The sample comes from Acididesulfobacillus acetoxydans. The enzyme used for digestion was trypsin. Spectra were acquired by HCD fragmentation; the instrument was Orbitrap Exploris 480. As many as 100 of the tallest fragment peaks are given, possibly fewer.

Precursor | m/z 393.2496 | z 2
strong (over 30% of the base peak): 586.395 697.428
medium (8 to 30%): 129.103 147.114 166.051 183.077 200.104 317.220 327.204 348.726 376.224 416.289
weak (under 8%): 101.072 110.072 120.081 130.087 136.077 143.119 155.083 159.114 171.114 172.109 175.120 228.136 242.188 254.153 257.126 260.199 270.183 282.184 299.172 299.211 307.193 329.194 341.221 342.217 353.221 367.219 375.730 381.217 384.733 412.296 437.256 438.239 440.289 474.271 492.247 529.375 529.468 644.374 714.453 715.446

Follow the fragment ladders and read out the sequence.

Precursor m/z = 393.2496, charge = 2+, neutral mass = 784.485 Da.

y ladder from the C-terminus, baseline water + proton = 19.018:
y1 147.114: +128.096 = K
y2 260.199: +113.085 = L/I
y3 317.220: +57.021 = G
y4 416.289: +99.069 = V
y5 529.375: +113.086 = L/I
y6 586.395: +57.020 = G
y7 714.453: +128.058 = Q
Mass difference, last y ion to MH+: 71.04 = A

From a start of one proton (1.007), the b ions read from the N-terminal end:
b2 200.104: +199.097 = a gap, perhaps A + Q
b3 257.126: +57.022 = G

The spectrum matches AQGLVGLK, whose calculated mass is 784.481 Da. Caveat: nothing in these steps tells L from I.

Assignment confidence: 99%
Matched peaks: Imm-Q = 101.072, y1-H2O = 129.103, y1-NH3 = 130.087, internal-GL-CO = 143.119, y1 = 147.114, internal-GL = 171.114, a2 = 172.109, b2-NH3 = 183.077, b2 = 200.104, y2-H2O = 242.188, b3 = 257.126, y2 = 260.199, internal-GLV = 270.183, internal-QGL = 299.172, y3-H2O = 299.211, y3 = 317.220, internal-GLVG = 327.204, precursor-NH3++ = 384.733, y4 = 416.289, y5 = 529.375, y6 = 586.395, y7-NH3 = 697.428, y7 = 714.453